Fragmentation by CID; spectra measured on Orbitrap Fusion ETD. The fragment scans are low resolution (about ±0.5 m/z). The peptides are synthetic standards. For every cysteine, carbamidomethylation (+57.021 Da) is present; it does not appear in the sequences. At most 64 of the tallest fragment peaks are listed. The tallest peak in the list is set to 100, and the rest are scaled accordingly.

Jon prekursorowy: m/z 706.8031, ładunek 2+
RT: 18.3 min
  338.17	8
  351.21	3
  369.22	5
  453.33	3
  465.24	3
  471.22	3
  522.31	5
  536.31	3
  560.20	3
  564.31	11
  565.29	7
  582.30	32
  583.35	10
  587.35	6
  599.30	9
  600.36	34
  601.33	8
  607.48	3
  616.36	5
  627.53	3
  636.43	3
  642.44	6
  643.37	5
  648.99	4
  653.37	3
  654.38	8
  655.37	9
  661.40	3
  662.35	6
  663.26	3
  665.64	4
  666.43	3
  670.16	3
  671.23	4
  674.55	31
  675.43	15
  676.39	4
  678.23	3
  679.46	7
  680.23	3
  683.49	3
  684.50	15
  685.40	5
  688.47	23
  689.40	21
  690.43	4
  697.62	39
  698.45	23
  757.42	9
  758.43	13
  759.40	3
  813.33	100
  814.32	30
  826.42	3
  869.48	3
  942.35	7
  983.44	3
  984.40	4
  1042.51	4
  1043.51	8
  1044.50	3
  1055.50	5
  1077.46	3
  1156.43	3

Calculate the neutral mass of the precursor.
Result 1411.592 Da; calc: (m/z − 1.00728) × 2.

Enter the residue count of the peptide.
Residues: 12.

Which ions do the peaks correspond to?
m/z 587.35: y5
m/z 813.33: y7
m/z 942.35: y8
m/z 471.22: b4
m/z 600.36: b5
m/z 826.42: b7
m/z 453.33: b4-H2O
m/z 582.30: b5-H2O
m/z 679.46: b6-H2O
m/z 601.33: b5 isotope
m/z 814.32: y7 isotope

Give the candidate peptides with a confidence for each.
EKNVEPENM[Oxidation]SGY (0.99)

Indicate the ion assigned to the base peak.
The ion at m/z 813.33 is y7, corresponding to the last 7 residues (PENMSGY), charge 1+.

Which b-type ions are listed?
b4, b5 and b7.

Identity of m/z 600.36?
The annotation at m/z 600.36 is b5, which stands for the first 5 residues (EKNVE), charge 1+.

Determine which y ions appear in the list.
y5, y7 and y8.